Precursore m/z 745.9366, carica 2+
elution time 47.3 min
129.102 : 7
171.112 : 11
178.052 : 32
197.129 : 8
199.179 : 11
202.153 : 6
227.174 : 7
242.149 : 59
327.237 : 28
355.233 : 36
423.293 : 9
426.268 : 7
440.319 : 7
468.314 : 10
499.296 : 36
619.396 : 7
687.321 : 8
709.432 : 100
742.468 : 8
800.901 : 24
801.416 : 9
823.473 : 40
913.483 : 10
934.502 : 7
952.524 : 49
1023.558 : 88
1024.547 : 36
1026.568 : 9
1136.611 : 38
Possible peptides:
1. LGALLAENPLPAGVR - almost certain, 99%
Elemental formula: C67H115N19O19 | Monoisotopic mass: 1489.8617 Da | Matched intensity: 69% | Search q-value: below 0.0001 | Source protein: biotin carboxylase (RAM_21220, A0A9R0NY31) | Protein's organism: Amycolatopsis mediterranei
Assignments:
- 499.296: y5
- 709.432: y7
- 823.473: y8
- 952.524: y9
- 1023.558: y10
- 171.112: b2
- 242.149: b3
- 355.233: b4
- 468.314: b5
- 934.502: y9-H2O
- 327.237: a4
- 440.319: a5
- 199.179: internal LL-CO
- 227.174: internal LL

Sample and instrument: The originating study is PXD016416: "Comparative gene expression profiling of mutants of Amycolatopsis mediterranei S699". Sample from Amycolatopsis mediterranei S699. Experimental condition: material: cells. The proteins underwent trypsin digestion. Instrument used: Q Exactive.